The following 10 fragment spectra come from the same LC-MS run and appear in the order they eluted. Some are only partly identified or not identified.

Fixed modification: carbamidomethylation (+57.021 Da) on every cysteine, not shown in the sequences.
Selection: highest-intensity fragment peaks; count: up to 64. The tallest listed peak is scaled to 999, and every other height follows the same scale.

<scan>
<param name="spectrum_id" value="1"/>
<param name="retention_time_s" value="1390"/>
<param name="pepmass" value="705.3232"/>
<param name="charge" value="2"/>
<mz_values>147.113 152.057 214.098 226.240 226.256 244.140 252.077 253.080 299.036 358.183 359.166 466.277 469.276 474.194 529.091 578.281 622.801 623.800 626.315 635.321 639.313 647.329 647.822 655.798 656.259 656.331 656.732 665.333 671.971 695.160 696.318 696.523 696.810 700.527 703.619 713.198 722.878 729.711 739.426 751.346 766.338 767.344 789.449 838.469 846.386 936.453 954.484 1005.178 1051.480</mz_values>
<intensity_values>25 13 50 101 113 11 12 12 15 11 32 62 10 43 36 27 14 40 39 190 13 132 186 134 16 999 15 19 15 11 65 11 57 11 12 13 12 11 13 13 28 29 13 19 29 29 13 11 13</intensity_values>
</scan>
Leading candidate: SRDDFRS(ph)PPPR, probability 90%
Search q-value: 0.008
Measured neutral mass: 1408.632 Da
Marked peaks: [(656.331, "p-H3PO4++"), (696.318, "p-H2O++"), (466.277, "y4"), (696.810, "p-NH3++"), (474.194, "b4"), (359.166, "b3"), (846.386, "b7-H3PO4"), (936.453, "y7"), (838.469, "y7-H3PO4"), (1051.480, "y8"), (244.140, "b2")]

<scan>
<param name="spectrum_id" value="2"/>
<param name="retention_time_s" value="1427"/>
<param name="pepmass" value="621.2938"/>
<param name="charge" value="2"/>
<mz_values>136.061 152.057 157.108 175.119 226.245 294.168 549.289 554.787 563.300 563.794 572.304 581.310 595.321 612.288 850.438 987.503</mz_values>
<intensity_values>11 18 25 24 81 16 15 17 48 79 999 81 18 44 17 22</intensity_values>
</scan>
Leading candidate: RHSVS(ph)FATTR, probability 45%; or RHS(ph)VSFATTR, probability 45%
These differ only in where the modification sits.
Measured neutral mass: 1240.573 Da
Marked peaks under the best match: [(572.304, "p-H3PO4++"), (612.288, "p-H2O++"), (157.108, "y1-H2O"), (175.119, "y1"), (987.503, "y9-H3PO4"), (595.321, "y5"), (850.438, "y8-H3PO4"), (294.168, "b2"), (549.289, "b5-H3PO4")]

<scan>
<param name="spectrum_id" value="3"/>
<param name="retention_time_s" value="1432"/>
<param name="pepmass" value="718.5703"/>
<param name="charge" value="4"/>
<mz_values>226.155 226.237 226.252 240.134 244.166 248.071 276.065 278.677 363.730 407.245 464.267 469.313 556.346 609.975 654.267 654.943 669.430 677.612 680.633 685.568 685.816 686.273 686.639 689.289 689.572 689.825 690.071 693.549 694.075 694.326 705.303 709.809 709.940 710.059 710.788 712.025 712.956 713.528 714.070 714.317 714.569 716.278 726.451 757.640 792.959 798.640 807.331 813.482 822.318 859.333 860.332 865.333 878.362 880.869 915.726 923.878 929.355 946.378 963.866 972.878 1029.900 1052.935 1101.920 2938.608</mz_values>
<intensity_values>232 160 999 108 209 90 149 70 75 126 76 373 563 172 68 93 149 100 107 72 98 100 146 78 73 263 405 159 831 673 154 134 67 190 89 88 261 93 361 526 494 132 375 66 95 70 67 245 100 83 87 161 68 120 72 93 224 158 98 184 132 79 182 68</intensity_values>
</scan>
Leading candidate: KESGSTDGDS(ph)PTEKDAGDSNSGLSPKPK, probability 85%
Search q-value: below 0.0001
Measured neutral mass: 2870.252 Da
Marked peaks: [(694.075, "p-H3PO4++++"), (694.326, "p-H3PO4++++ isotope"), (556.346, "y5"), (714.317, "p-NH3++++"), (714.569, "p-NH3++++ isotope"), (726.451, "y7"), (469.313, "y4"), (714.070, "p-H2O++++"), (813.482, "y8"), (226.155, "y2-H2O"), (929.355, "b18++"), (244.166, "y2"), (972.878, "b19++"), (1101.920, "b22++"), (609.975, "y18+++"), (946.378, "b10-H3PO4"), (705.303, "b7"), (669.430, "y6"), (1029.900, "b20++"), (407.245, "y8++"), (240.134, "b2-H2O"), (963.866, "b19-H2O++"), (923.878, "b19-H3PO4++"), (860.332, "b9-NH3"), (1052.935, "b22-H3PO4++"), (464.267, "y9++"), (363.730, "y7++"), (278.677, "y5++")]

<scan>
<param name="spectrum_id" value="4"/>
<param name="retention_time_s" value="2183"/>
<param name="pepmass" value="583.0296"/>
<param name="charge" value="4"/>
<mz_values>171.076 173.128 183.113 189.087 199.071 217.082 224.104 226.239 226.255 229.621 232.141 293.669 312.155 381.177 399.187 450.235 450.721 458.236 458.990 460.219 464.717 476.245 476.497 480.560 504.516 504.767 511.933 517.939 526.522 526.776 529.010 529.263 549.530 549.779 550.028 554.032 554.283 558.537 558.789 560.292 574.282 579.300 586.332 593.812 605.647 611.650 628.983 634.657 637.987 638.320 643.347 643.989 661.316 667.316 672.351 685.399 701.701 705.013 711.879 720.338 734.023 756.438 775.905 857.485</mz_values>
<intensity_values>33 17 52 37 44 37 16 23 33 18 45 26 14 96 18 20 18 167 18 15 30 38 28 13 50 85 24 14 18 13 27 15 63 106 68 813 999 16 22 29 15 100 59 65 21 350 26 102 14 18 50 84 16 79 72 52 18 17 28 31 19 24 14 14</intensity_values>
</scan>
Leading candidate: ESLS(ph)PGQQHVSQNTAVKPEGR, probability 95%; or ES(ph)LSPGQQHVSQNTAVKPEGR, probability 5%
These differ only in where the modification sits.
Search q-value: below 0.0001
Measured neutral mass: 2328.089 Da
Marked peaks under the best match: [(611.650, "y17+++"), (458.236, "y4"), (579.300, "y16+++"), (667.316, "y18+++"), (593.812, "y11++"), (586.332, "y5"), (685.399, "y6"), (643.347, "y12++"), (232.141, "y2"), (199.071, "b2-H2O"), (189.087, "a2"), (217.082, "b2"), (560.292, "y15+++"), (711.879, "y13++"), (529.010, "y19++++"), (293.669, "y5++"), (756.438, "y7"), (558.789, "p-H3PO4++++ isotope"), (734.023, "y20+++"), (399.187, "b4-H3PO4"), (229.621, "y4++"), (705.013, "y19+++"), (558.537, "p-H3PO4++++"), (529.263, "y19++++ isotope"), (775.905, "y14++"), (312.155, "b3-H2O"), (857.485, "y8")]

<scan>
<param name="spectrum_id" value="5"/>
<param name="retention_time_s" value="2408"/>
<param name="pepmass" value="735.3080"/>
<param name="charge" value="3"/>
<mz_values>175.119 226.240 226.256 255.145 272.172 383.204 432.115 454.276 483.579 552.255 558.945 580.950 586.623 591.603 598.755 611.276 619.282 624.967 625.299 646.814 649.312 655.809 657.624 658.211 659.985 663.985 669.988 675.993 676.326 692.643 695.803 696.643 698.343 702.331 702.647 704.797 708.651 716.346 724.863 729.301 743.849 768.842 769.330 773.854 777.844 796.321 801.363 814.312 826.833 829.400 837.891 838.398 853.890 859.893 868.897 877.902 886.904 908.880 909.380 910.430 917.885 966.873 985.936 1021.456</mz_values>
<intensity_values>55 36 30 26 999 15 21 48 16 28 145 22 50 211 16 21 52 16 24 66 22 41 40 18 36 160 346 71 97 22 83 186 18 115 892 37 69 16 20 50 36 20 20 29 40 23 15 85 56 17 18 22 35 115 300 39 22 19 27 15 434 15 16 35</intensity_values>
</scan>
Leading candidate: YS(ph)TPERPREPDEDVT(ph)PR, probability 60%; or YST(ph)PERPREPDEDVT(ph)PR, probability 35%
These differ only in where the modification sits.
Measured neutral mass: 2202.902 Da
Marked peaks under the best match: [(272.172, "y2"), (702.647, "p-H3PO4+++"), (917.885, "b15-H3PO4++"), (591.603, "y14+++"), (814.312, "b6"), (695.803, "y11++"), (646.814, "y11-H3PO4++"), (826.833, "b13++"), (175.119, "y1"), (729.301, "p-H2O+++"), (454.276, "y4-H3PO4"), (655.809, "b11-H3PO4++"), (777.844, "b13-H3PO4++"), (877.902, "y14-H2O++"), (704.797, "b11++"), (773.854, "y12++"), (552.255, "y4"), (255.145, "y2-NH3"), (796.321, "y6"), (886.904, "y14++"), (432.115, "b3"), (724.863, "y12-H3PO4++"), (698.343, "y6-H3PO4"), (658.211, "b5"), (598.755, "b9++"), (910.430, "y8-H3PO4"), (966.873, "b15++"), (383.204, "internal PER")]

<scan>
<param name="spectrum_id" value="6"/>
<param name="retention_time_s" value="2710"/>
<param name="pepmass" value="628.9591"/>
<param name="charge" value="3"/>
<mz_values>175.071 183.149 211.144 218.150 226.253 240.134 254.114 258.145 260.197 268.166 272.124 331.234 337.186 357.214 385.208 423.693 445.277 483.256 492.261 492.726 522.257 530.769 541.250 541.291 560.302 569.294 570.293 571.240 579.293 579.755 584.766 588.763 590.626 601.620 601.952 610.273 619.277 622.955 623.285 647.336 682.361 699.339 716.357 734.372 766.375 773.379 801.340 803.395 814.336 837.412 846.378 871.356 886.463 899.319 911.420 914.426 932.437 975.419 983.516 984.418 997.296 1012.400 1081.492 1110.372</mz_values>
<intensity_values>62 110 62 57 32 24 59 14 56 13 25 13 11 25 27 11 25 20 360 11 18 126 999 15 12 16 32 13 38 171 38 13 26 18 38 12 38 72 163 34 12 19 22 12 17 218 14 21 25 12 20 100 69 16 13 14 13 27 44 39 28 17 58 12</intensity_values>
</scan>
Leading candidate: QKS(ph)LM(ox)LLEM(ox)ESQHAK, probability 90%
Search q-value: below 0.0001
Measured neutral mass: 1883.855 Da
Marked peaks: [(623.285, "p-NH3+++"), (622.955, "p-H2O+++"), (218.150, "y2"), (584.766, "b9-H2O++"), (570.293, "y5"), (975.419, "y8"), (240.134, "b2-NH3"), (846.378, "y7"), (699.339, "y6"), (911.420, "y8-CH4SO"), (423.693, "y7++")]

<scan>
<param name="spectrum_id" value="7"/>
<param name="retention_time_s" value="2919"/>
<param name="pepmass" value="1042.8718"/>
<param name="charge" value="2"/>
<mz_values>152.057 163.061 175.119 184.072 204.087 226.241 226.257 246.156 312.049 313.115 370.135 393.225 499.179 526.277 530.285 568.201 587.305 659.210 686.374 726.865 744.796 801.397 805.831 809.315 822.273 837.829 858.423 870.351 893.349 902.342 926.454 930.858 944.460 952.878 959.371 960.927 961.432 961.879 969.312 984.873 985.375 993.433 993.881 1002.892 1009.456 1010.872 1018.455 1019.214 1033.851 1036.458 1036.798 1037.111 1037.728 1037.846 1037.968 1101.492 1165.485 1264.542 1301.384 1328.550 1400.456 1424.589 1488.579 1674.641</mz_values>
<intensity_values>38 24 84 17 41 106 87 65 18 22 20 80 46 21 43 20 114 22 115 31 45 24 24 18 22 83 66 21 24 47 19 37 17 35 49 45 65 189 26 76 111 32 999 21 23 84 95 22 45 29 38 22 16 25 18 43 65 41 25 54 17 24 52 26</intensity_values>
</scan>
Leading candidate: S(ph)GGEGECYM(ox)CGDVGHFAR, probability 99%
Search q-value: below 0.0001
Measured neutral mass: 2083.729 Da
Marked peaks: [(993.881, "p-H3PO4++"), (686.374, "y6"), (587.305, "y5"), (1018.455, "y9"), (175.119, "y1"), (1010.872, "p-CH4SO++"), (837.829, "y14++"), (393.225, "y3"), (858.423, "y8"), (1165.485, "y10"), (246.156, "y2"), (1328.550, "y11"), (1488.579, "y12"), (959.371, "y17++"), (902.342, "y15++"), (499.179, "b6-H3PO4"), (744.796, "y12++"), (1101.492, "y10-CH4SO"), (530.285, "y4"), (930.858, "y16++"), (969.312, "b9-H3PO4"), (1674.641, "y14"), (1301.384, "b12-H3PO4"), (1424.589, "y12-CH4SO"), (805.831, "y14-CH4SO++"), (801.397, "y7"), (893.349, "y15-H2O++"), (659.210, "b7-H3PO4"), (822.273, "b8-H3PO4"), (313.115, "b4-H3PO4"), (870.351, "y15-CH4SO++"), (370.135, "b5-H3PO4"), (809.315, "y13++"), (1400.456, "b13-H3PO4"), (184.072, "b3-H3PO4")]

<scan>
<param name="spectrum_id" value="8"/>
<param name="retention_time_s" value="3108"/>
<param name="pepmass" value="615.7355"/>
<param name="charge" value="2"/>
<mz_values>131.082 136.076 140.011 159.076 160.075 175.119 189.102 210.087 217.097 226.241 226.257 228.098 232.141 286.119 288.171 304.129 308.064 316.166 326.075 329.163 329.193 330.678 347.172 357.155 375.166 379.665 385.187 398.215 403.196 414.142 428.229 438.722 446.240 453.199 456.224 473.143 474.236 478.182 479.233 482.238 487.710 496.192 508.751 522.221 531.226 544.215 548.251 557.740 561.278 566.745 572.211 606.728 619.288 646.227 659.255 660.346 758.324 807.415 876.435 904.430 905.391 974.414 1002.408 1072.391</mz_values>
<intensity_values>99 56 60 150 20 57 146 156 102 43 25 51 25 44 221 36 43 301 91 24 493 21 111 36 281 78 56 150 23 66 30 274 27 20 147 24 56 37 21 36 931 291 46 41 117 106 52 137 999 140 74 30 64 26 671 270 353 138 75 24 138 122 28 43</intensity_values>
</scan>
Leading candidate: ASS(ph)FVYS(ph)PGR, probability 99%
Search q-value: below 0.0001
Measured neutral mass: 1229.456 Da
Marked peaks: [(561.278, "y5-H3PO4"), (487.710, "y8-H3PO4++"), (659.255, "y5"), (329.193, "y3"), (758.324, "y6"), (496.192, "y4"), (375.166, "b4-H3PO4"), (660.346, "y6-H3PO4"), (398.215, "y4-H3PO4"), (159.076, "b2"), (566.745, "p-H3PO4++"), (905.391, "y7"), (807.415, "y7-H3PO4"), (974.414, "y8-H3PO4"), (531.226, "y9-H3PO4++"), (544.215, "a5"), (131.082, "a2"), (326.075, "b3"), (379.665, "y6++"), (572.211, "b5"), (414.142, "internal S(ph)FV"), (175.119, "y1"), (474.236, "b5-H3PO4"), (136.076, "immonium Y"), (228.098, "b3-H3PO4"), (308.064, "b3-H2O"), (1072.391, "y8"), (478.182, "y4-H2O"), (606.728, "p-H2O++"), (232.141, "y2"), (473.143, "b4"), (330.678, "y6-H3PO4++"), (453.199, "y7++")]

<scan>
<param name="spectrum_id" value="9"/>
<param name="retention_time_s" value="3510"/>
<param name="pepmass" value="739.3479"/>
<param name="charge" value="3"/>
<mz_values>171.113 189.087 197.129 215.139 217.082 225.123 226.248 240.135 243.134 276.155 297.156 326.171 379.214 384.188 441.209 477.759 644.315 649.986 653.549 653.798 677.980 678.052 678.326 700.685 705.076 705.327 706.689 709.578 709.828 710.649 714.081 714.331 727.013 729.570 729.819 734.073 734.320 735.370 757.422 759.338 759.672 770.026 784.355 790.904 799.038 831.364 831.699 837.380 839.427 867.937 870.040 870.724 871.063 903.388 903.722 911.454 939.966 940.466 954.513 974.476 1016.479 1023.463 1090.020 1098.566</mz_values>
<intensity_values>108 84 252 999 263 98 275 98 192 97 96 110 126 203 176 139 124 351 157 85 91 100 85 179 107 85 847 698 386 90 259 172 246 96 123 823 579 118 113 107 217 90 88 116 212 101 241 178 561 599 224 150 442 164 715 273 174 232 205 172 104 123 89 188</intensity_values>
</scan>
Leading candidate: GLS(ph)GSGPPTFHGSPQQQQGLR, probability 90%
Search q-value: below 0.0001
Protein's organism: Arabidopsis thaliana
Measured neutral mass: 2215.022 Da
Marked peaks: [(706.689, "p-H3PO4+++"), (867.937, "y16++"), (839.427, "y15++"), (911.454, "y17++"), (940.466, "y18++ isotope"), (954.513, "y8"), (384.188, "b5-H3PO4"), (1098.566, "y10"), (441.209, "b6-H3PO4"), (939.966, "y18++"), (974.476, "y19-H3PO4++"), (477.759, "y8++"), (1023.463, "y19++"), (790.904, "y14++"), (171.113, "b2"), (240.135, "b3-H3PO4"), (297.156, "b4-H3PO4")]

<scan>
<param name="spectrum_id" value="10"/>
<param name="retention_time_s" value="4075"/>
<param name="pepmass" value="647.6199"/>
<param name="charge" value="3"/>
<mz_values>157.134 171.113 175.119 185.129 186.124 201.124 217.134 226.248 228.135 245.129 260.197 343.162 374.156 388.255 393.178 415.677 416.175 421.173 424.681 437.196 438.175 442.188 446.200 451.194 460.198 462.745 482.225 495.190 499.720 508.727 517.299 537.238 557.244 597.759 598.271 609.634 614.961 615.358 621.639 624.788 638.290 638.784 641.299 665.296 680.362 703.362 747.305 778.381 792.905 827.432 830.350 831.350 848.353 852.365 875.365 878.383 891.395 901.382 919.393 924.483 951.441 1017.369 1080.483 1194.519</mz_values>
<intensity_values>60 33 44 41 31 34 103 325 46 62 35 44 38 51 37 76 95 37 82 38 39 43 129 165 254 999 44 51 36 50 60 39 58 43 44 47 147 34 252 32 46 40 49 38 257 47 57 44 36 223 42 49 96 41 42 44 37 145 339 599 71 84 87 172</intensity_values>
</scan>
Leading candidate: GSSS(ph)HPPDTAPFYEQIK, probability 45%; or GSS(ph)SHPPDTAPFYEQIK, probability 30%; or GS(ph)SSHPPDTAPFYEQIK, probability 25%
These differ only in where the modification sits.
Measured neutral mass: 1939.838 Da
Marked peaks under the best match: [(462.745, "y7++"), (924.483, "y7"), (919.393, "b10-H3PO4"), (680.362, "y5"), (460.198, "b10-H3PO4++"), (827.432, "y6"), (614.961, "p-H3PO4+++"), (217.134, "internal PF-CO"), (848.353, "b9-H3PO4"), (1017.369, "b10"), (424.681, "b9-H3PO4++"), (245.129, "internal PF"), (517.299, "y4"), (747.305, "b8-H3PO4"), (388.255, "y3"), (508.727, "b11-H3PO4++"), (778.381, "internal PFYEQI"), (482.225, "internal PPDTA"), (438.175, "b5-H3PO4"), (537.238, "internal PFYE"), (374.156, "b8-H3PO4++"), (665.296, "internal PFYEQ"), (421.173, "internal YEQ"), (260.197, "y2")]

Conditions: The analysed material came from Arabidopsis thaliana. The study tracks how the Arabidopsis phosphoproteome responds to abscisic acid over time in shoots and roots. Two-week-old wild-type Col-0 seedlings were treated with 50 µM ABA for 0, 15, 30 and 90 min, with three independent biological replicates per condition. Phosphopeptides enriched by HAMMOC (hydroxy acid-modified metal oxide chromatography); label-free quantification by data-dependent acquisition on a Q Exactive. Sample details: strain: Col-0; genotype: wild type; material: shoot; treatment: abscisic acid (ABA); dose: 50 µM; time: 90 min; extract: phosphopeptide enrichment (HAMMOC). Cleaved with trypsin. Recorded with HCD fragmentation (instrument: Q Exactive).